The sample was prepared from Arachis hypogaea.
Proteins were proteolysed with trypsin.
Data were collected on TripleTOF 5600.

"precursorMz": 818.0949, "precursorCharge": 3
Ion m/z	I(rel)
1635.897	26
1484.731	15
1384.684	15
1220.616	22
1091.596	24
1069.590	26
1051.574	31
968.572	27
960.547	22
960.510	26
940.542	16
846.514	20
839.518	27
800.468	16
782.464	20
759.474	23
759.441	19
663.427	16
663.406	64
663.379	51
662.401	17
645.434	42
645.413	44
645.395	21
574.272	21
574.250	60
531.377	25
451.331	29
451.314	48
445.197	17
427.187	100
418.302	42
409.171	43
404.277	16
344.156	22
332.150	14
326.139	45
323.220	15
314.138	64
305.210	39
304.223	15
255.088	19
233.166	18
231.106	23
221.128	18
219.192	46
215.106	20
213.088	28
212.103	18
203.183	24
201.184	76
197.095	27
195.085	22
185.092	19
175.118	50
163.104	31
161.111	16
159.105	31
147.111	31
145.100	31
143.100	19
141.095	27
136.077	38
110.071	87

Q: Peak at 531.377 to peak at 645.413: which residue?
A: The gap amounts to 114.036; the matching residue is asparagine (N) at residue mass 114.043.

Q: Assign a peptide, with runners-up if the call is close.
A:
1. (+304.21)-LLNHGETYEMNSPNLFIR (almost certain)

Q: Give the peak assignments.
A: 175.118 y1 | 662.401 y5 | 759.441 y6 | 960.510 y8 | 1220.616 y10 | 1484.731 y12 | 418.302 b1 | 531.377 b2 | 645.413 b3 | 839.518 b5 | 1069.590 b7 | 1051.574 b7-H2O | 110.071 imm H | 136.077 imm Y | 305.210 tag ion

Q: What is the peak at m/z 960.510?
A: m/z 960.510 is due to y8, that is, the last 8 residues (NSPNLFIR), charge 1+.